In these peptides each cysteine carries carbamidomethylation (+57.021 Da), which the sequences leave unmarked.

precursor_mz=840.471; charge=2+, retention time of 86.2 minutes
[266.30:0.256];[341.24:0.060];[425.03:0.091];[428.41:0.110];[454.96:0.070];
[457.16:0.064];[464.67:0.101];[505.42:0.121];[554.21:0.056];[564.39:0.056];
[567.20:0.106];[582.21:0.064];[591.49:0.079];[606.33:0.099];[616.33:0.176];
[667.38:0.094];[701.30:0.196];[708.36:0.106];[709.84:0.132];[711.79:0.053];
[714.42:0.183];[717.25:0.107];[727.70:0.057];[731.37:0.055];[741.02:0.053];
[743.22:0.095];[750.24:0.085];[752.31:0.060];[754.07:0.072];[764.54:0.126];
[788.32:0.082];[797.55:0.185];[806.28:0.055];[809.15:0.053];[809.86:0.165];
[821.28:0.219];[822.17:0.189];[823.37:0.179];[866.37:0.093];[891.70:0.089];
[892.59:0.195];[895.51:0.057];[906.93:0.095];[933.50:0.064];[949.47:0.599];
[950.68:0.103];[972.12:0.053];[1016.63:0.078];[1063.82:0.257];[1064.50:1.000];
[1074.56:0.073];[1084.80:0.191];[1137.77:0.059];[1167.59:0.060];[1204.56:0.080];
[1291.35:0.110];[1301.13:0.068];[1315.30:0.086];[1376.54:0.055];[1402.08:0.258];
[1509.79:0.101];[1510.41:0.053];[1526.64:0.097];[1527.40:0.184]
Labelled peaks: 266.30 [y2 +LK[+6.0201]], 708.36 [y6], 821.28 [y7 +L], 892.59 [y8 +A], 949.47 [y9 +G], 1064.50 [y10 +D], 616.33 [b5], 731.37 [b6 +D], 788.32 [b7 +G], 714.42 [b6-17], 1509.79 [b14-18]
Peptide candidates:
  IFQNLDGALDEVVLK[+6.0201], probability 99%
PTMs: a heavy SILAC label on K15
Molecular formula: C70[13C]6H124N18O24
Calculated mass: 1678.9237 Da
Matched intensity: 36%
Backbone bonds with an ion: 6 of 14

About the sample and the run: Source species: Mus musculus. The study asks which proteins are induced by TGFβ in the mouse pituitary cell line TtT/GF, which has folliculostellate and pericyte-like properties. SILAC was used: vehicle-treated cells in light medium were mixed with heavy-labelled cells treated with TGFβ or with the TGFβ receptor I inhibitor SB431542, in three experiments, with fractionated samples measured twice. Conditions of this sample: strain: TtT/GF; material: cultured cells; silac mix: vehicle (light) and SB431542 TGFβ receptor I inhibitor (heavy); fraction: fraction 2. Cleavage enzyme: trypsin. Instrument used: LTQ Orbitrap. Fragment masses are of low resolution, good to about 0.5 m/z.